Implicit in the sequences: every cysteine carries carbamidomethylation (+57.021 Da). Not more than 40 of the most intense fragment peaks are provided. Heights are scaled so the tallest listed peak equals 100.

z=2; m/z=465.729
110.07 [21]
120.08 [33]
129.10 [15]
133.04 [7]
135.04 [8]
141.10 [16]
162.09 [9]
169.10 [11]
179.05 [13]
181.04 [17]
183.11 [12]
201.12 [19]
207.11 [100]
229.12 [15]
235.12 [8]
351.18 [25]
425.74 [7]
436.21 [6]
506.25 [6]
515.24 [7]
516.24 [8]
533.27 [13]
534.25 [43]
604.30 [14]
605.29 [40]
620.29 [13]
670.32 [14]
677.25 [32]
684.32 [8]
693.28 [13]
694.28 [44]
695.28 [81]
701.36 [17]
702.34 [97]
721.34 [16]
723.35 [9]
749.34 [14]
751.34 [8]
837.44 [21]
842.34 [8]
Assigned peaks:
y5	534.25
y6 +A	605.29
y7 +P	702.34
b2 +ID	229.12
y1-H2O	129.10
y5-H2O	516.24
y7-H2O	684.32
a2	201.12
Best match: IDPAS[Formyl]GNTK - 0.25; IDPASGNT[Formyl]K - 0.10
Localization is not certain.

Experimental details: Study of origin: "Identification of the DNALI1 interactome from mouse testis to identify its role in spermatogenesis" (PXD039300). Organism: Mus musculus. Recorded for this sample: material: testis; genotype: wild type; treatment: anti-DNALI1 immunoprecipitation; extract: anti-DNALI1 immunoprecipitate; method: Orbitrap Fusion HCD DDA. Peptides were produced with trypsin as the protease. Fragment m/z values are singly charged equivalents where a charge could be assigned, and as recorded otherwise.